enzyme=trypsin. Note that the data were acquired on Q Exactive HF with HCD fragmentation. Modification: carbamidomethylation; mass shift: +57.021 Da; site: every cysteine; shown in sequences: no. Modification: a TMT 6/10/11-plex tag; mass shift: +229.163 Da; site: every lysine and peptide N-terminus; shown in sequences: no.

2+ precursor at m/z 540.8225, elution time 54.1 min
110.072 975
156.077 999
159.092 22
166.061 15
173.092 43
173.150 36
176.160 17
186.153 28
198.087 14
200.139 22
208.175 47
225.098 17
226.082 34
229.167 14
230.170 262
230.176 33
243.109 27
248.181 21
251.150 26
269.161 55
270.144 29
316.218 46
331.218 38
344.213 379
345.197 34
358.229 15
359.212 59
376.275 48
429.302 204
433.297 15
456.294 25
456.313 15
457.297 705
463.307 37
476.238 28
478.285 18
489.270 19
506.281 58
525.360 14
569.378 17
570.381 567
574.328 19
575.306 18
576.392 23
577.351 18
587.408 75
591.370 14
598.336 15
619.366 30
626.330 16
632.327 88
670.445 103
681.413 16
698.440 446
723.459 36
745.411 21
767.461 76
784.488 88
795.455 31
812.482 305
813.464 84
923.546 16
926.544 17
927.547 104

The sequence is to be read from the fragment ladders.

The uncharged mass of the precursor at m/z 540.8225 (2+) is 1079.630 Da.

Beginning at a proton (1.007), read the b ions from the N-terminus:
b1 344.213: +343.206 = N with the terminal +229.16
b2 457.297: +113.084 = L/I
b3 570.381: +113.084 = L/I
b4 698.440: +128.059 = Q
b5 812.482: +114.042 = N
Going from the last b ion to the whole peptide (MH+ minus water): 250.15 = a gap that could be H + L/I

Partial sequence: NLLQN[250.15]. I and L are not distinguished.

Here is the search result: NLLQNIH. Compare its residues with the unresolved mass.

250.15 = IH (calculated 250.143)
Its calculated mass is 1079.629 Da, and the precursor gives 1079.630.

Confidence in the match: near certain, 98%
Peak annotations: y1+ (156.077); y2+ (269.161); b1+ (344.213); b2+ (457.297); b3+ (570.381); b4+ (698.440); b5+ (812.482); y2-H2O+ (251.150); b4-NH3+ (681.413); b5-NH3+ (795.455); a1+ (316.218); a2+ (429.302); a4+ (670.445); a5+ (784.488); QN internal (243.109); imm. H (110.072); intact tag (230.170)